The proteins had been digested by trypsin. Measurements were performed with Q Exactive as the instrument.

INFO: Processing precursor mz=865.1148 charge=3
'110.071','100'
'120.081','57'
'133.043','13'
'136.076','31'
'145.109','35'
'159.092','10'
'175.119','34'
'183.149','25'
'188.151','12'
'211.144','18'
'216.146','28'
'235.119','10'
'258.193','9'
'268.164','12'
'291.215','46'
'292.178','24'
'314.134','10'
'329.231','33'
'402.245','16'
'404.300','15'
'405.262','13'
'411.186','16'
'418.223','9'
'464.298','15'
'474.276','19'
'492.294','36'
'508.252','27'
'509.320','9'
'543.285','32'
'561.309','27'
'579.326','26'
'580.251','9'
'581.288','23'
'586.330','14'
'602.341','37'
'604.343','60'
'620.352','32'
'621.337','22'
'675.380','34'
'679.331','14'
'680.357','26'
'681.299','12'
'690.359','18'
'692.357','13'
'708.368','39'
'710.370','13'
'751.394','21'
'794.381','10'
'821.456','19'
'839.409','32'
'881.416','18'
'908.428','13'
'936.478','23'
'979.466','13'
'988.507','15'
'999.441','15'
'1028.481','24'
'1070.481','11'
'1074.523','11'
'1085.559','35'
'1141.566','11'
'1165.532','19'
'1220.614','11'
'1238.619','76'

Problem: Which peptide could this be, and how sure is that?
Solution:
1. (itraq4)-SLESFLDC(cam)SLVLPPTDAPSEK(itraq4): almost certain, 98%

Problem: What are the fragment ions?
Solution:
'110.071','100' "?"
'120.081','57' "immonium F"
'133.043','13' "immonium C(cam)"
'136.076','31' "?"
'145.109','35' "intact tag"
'159.092','10' "?"
'175.119','34' "?"
'183.149','25' "?"
'188.151','12' "?"
'211.144','18' "?"
'216.146','28' "?"
'235.119','10' "?"
'258.193','9' "?"
'268.164','12' "?"
'291.215','46' "y1"
'292.178','24' "?"
'314.134','10' "PTD internal"
'329.231','33' "?"
'402.245','16' "y2-H2O"
'404.300','15' "?"
'405.262','13' "?"
'411.186','16' "PPTD internal"
'418.223','9' "?"
'464.298','15' "?"
'474.276','19' "?"
'492.294','36' "?"
'508.252','27' "?"
'509.320','9' "?"
'543.285','32' "y9++"
'561.309','27' "?"
'579.326','26' "?"
'580.251','9' "?"
'581.288','23' "?"
'586.330','14' "y4-H2O"
'602.341','37' "?"
'604.343','60' "y4"
'620.352','32' "?"
'621.337','22' "?"
'675.380','34' "y5"
'679.331','14' "?"
'680.357','26' "?"
'681.299','12' "?"
'690.359','18' "b5-H2O"
'692.357','13' "?"
'708.368','39' "b5"
'710.370','13' "?"
'751.394','21' "?"
'794.381','10' "?"
'821.456','19' "b6"
'839.409','32' "?"
'881.416','18' "?"
'908.428','13' "?"
'936.478','23' "b7"
'979.466','13' "?"
'988.507','15' "y8"
'999.441','15' "?"
'1028.481','24' "?"
'1070.481','11' "?"
'1074.523','11' "?"
'1085.559','35' "y9"
'1141.566','11' "?"
'1165.532','19' "b9-H2O"
'1220.614','11' "?"
'1238.619','76' "?"

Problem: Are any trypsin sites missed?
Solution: Count: 0.

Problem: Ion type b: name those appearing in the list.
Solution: b5, b6 and b7.

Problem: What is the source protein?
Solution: Band 3 anion transport protein (Slc4a1, P04919), residues 323 to 343.

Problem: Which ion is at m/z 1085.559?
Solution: m/z 1085.559 is due to y9, that is, the last 9 residues (PPTDAPSEK), charge 1+.